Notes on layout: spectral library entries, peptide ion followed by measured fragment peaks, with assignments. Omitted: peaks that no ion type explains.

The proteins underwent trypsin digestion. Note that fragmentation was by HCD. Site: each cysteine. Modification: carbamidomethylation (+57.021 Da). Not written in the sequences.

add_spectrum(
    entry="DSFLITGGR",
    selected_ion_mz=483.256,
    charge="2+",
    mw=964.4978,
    moz=np.array([158.092, 175.071, 175.119, 185.055, 187.144, 199.181, 203.066, 207.112, 215.115, 215.139, 227.175, 233.165, 235.108, 261.160, 272.135, 289.162, 322.141, 332.124, 350.134, 373.182, 390.209, 463.217, 485.283, 486.272, 503.293, 616.377, 763.446]),
    ab=np.array([50, 112, 83, 36, 13, 42, 75, 30, 22, 49, 14, 124, 33, 68, 74, 155, 30, 409, 215, 87, 628, 44, 36, 39, 999, 589, 156]),
    ann=["y1-NH3", "a2", "y1", "b2-H2O", "IT-CO internal", "LI-CO internal", "b2", "SF-CO internal", "y2-NH3", "IT internal", "LI internal", "FL-CO internal", "SF internal", "FL internal", "y3-NH3", "y3", "a3", "b3-H2O", "b3", "y4-NH3", "y4", "b4", "y5-H2O", "y5-NH3", "y5", "y6", "y7"]
)
Probability correct: 99%